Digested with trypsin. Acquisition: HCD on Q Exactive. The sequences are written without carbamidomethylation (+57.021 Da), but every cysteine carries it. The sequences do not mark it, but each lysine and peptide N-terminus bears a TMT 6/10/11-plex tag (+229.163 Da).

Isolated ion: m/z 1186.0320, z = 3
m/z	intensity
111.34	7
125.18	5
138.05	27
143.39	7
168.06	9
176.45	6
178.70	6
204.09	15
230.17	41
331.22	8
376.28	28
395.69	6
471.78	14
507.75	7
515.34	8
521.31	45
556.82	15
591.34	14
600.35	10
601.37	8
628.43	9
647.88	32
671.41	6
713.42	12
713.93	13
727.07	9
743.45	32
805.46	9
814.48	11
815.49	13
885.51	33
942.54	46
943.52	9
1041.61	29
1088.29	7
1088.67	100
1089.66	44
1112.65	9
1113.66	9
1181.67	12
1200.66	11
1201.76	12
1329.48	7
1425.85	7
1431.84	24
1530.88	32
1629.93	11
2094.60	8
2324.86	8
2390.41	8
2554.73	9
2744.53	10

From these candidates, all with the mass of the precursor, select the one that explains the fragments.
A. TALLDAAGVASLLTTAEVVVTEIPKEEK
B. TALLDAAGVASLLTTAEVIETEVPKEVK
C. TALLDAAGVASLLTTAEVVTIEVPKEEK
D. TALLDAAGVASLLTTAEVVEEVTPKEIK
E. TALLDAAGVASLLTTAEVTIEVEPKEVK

The answer is A. Count of matched b and y ions: 16 for A, 12 for B, 13 for C, 12 for D and 12 for E.

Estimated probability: 0.99
Assigned peaks:
ion	m/z
y5	1088.67
b8	942.54
cleaved tag	230.17
b7	885.51
b5	743.45
b9	1041.61
y1	376.28
y8	1431.84
y10++	815.49
y6	1201.76
b11-H2O	1181.67
b6	814.48
y16-H2O++	1113.66
b10	1112.65
b4	628.43
b1	331.22
y6++	601.37
b3	515.34
b13	1425.85